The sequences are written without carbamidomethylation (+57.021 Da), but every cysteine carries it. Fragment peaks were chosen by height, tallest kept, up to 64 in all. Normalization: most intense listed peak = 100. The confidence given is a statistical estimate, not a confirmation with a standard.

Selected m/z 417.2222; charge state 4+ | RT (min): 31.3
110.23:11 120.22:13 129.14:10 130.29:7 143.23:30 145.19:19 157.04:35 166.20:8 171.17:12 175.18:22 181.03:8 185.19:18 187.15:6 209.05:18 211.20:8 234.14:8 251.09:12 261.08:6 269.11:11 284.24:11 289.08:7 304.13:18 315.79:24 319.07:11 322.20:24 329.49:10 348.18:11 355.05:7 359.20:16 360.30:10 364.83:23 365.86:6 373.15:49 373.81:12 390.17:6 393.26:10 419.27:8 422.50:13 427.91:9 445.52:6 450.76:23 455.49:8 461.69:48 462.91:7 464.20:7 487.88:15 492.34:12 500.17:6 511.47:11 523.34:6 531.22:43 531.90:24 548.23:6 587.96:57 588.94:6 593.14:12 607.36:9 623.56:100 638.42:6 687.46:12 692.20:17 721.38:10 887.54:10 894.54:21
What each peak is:
immonium H 110.23
a2 143.23
y1-H2O 157.04
b2 171.17
y1 175.18
b4²⁺ 211.20
b3 284.24
y5²⁺ 315.79
y3 359.20
y6²⁺ 373.15
a4 393.26
b10²⁺ or y13³⁺ 461.69
y9²⁺ 487.88
b5 492.34
y10²⁺ 531.22
y11²⁺ 587.96
y12²⁺ 623.56
y13²⁺ or b7 692.20
Top hit: VAIHAISGGDDRDLAR
Confidence: confident, 99%
Elemental formula: C69H116N24O24
Calculated monoisotopic mass: 1664.8594 Da
Share of listed intensity explained: 50%
Bond coverage: 10 of 15
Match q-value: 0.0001
Residues whose order the peaks leave open: V1-A2, G8-D10, R12-D13, L14-A15

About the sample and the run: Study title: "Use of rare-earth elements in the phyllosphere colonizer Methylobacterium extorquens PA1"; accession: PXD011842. Sample organism: Methylorubrum extorquens PA1. Conditions of this sample: strain: PA1; material: bacterial cells; setting: in planta (Arabidopsis thaliana phyllosphere). The sample was digested using trypsin. Which instrument and fragmentation? Orbitrap Fusion and HCD. Fragment masses are of low resolution, good to about 0.5 m/z.